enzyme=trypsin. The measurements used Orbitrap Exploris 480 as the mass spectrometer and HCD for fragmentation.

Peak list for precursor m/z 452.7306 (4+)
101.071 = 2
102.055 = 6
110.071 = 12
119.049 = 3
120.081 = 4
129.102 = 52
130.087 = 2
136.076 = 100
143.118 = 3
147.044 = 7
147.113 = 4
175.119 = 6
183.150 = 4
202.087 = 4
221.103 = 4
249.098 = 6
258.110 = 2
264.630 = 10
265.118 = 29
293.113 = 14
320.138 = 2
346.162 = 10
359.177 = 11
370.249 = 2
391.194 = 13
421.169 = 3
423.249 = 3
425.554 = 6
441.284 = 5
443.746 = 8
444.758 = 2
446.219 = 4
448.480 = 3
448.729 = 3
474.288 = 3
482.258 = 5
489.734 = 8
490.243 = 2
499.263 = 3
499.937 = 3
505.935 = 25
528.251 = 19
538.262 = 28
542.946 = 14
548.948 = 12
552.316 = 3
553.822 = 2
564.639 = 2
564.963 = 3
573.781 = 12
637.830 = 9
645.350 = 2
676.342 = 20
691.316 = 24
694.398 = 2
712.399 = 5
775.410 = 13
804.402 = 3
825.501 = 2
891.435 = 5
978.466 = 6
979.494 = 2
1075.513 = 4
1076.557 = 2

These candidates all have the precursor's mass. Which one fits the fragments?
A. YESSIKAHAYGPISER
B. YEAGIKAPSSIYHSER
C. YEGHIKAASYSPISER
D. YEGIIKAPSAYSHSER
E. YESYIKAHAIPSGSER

Answer B: YEAGIKAPSSIYHSER. The b and y ion matches total 5 for A, 22 for B, 5 for C, 7 for D and 5 for E.

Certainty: very strong, 99%
What each peak is: 102.055 is immonium E; 110.071 is immonium H; 136.076 is immonium Y; 175.119 is y1; 258.110 is EAG internal; 264.630 is y4++; 265.118 is a2; 293.113 is b2; 346.162 is y5++; 359.177 is y9+++; 391.194 is y3; 421.169 is b4; 425.554 is y11+++; 446.219 is y7++; 482.258 is y13+++; 489.734 is y8++; 505.935 is y14+++; 528.251 is y4; 538.262 is y9++; 548.948 is y15+++; 573.781 is y10++; 637.830 is y11++; 691.316 is y5; 804.402 is y6; 891.435 is y7; 978.466 is y8; 1075.513 is y9